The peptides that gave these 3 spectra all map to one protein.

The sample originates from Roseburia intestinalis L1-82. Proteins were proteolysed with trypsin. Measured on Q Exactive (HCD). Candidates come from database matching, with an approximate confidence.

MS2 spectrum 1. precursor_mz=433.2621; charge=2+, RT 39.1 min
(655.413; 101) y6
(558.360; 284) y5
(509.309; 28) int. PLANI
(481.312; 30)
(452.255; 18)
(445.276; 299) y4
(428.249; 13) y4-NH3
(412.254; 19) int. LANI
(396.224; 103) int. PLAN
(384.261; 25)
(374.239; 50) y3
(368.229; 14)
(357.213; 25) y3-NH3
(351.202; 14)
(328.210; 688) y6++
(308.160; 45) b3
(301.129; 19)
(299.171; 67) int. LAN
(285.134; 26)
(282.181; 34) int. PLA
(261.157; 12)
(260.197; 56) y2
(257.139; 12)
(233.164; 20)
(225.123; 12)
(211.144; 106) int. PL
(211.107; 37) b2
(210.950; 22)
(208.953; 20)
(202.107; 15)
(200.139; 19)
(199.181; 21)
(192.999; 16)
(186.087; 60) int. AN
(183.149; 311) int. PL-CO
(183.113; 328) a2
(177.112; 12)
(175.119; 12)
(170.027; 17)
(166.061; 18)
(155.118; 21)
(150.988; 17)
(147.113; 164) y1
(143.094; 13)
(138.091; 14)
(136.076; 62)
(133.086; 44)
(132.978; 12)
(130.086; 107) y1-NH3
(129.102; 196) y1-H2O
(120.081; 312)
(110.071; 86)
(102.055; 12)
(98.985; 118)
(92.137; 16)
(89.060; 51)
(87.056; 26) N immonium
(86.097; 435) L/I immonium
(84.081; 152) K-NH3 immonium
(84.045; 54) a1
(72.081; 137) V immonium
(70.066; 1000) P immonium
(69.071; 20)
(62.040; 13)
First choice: (pyro)-QVPLANIK
Confidence in the match: 99%

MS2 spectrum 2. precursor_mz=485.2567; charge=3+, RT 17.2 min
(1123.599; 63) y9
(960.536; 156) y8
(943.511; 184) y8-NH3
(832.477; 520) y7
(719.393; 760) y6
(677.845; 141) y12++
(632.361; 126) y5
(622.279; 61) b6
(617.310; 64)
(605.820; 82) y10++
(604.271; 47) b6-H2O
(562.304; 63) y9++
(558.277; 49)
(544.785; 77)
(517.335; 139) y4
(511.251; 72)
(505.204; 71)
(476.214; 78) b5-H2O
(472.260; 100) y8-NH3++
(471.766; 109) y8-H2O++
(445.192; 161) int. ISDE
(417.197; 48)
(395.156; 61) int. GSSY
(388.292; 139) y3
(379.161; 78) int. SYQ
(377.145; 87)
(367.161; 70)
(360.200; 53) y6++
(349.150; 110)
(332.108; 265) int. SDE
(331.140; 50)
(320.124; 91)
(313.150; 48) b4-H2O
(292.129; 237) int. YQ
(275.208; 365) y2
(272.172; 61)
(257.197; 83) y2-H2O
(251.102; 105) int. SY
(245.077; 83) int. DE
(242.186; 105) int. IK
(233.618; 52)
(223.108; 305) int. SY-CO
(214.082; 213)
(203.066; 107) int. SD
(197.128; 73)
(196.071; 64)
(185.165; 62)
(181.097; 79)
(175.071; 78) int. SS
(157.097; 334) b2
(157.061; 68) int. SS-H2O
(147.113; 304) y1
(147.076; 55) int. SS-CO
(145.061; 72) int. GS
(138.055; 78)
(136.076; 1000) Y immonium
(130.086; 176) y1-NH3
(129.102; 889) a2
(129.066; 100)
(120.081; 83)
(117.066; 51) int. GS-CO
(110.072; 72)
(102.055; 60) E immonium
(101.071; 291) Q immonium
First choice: VGSSYQISDEIKK
Confidence in the match: 99%

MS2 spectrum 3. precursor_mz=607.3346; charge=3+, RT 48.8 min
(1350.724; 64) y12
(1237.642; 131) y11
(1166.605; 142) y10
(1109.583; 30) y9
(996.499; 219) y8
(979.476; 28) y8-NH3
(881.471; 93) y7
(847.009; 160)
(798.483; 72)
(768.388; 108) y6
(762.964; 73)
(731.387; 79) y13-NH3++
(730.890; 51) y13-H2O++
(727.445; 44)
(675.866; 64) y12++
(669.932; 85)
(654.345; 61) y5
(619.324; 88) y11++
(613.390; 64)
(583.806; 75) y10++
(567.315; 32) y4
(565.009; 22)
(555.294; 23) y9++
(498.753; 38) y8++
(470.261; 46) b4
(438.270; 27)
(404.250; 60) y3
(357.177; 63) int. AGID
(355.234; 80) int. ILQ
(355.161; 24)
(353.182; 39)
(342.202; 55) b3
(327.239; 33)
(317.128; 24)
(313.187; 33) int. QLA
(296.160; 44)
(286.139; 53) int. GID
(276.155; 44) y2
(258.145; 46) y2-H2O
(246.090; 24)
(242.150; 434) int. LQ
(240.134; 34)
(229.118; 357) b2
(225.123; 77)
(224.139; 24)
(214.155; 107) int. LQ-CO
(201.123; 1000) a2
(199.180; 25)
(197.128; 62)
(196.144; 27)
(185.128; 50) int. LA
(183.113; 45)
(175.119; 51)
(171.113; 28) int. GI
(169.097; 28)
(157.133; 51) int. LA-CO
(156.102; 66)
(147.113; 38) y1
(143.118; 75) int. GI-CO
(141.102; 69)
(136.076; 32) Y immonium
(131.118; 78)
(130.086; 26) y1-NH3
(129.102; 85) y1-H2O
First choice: DILQLAGIDLNSYKEK
Confidence in the match: 99%

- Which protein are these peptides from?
  protein-glutamate O-methyltransferase (cheR, C7GDH8).

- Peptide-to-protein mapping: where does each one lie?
  DILQLAGIDLNSYKEK (13-28), QVPLANIK (123-130), VGSSYQISDEIKK (169-181).

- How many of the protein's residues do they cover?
  14% of the protein: 37 of 260 residues.